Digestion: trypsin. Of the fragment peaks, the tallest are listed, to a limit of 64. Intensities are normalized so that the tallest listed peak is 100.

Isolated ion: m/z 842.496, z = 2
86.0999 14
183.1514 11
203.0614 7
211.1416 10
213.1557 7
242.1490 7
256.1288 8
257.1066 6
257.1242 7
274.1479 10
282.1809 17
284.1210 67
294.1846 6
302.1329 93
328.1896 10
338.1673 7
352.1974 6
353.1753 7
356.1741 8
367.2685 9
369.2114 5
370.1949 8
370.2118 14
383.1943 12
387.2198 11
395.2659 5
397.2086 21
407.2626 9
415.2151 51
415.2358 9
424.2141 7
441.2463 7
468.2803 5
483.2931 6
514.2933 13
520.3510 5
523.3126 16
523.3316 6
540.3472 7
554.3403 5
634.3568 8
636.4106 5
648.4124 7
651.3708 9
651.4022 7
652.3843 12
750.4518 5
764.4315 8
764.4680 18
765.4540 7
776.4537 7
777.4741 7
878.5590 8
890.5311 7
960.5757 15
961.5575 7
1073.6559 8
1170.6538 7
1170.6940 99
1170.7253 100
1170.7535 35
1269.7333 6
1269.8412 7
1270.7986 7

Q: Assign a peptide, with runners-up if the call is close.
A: DSVLVPLALQQILFK
Reliability: almost certain

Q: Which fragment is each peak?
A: y10 at 1170.7253, b3 at 302.1329, b3-H2O at 284.1210, b4 at 415.2151, b4-H2O at 397.2086, internal-PLA at 282.1809, y8 at 960.5757, b5 at 514.2933, a4 at 387.2198, internal-PL at 211.1416, y3 at 407.2626, y9 at 1073.6559, b2 at 203.0614, internal-QQ at 257.1242, y6 at 776.4537, internal-ALQQ at 441.2463, internal-LQ at 242.1490, y5 at 648.4124, b9-H2O at 890.5311, y2 at 294.1846, internal-LQQI at 483.2931, y4 at 520.3510, internal-PLAL at 395.2659